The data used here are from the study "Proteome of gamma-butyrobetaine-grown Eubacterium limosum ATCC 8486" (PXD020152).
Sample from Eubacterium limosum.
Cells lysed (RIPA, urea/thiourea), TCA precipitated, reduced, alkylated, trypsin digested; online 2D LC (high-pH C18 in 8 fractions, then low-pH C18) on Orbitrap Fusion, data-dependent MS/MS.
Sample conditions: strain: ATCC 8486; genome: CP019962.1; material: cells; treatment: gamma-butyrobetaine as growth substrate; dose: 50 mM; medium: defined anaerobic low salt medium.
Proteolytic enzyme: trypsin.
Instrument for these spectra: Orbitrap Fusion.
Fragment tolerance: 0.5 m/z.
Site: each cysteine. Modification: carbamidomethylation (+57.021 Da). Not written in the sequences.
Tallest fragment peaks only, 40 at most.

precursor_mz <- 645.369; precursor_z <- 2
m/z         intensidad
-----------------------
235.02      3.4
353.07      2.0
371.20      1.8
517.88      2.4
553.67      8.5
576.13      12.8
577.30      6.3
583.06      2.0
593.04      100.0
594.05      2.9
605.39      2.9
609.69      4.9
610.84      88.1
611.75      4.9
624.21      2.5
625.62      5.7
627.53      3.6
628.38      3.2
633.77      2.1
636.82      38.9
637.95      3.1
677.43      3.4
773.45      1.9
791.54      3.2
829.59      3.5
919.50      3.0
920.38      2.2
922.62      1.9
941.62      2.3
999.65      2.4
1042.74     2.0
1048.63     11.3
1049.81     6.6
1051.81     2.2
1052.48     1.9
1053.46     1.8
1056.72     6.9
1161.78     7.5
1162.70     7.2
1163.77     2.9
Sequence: KIEELTQVTTK (99%)
PTMs: none; Theoretical neutral mass: 1288.7238 Da; Intensity explained: 22%; Backbone bonds with an ion: 6 of 10; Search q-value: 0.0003; Protein match: ATP-dependent 6-phosphofructokinase (pfkA, A0AAC9QW46); Neutral mass: 1288.723 Da; Residues whose order the peaks leave open: E4-L5, T6-V8, T10-K11
Annotation: 371.20: b3, 636.82: p-H2O 2+, 677.43: y6, 773.45: y7-NH3, 919.50: y8, 920.38: y8 M+1, 941.62: b8, 1042.74: b9, 1048.63: y9, 1049.81: y9 M+1, 1161.78: y10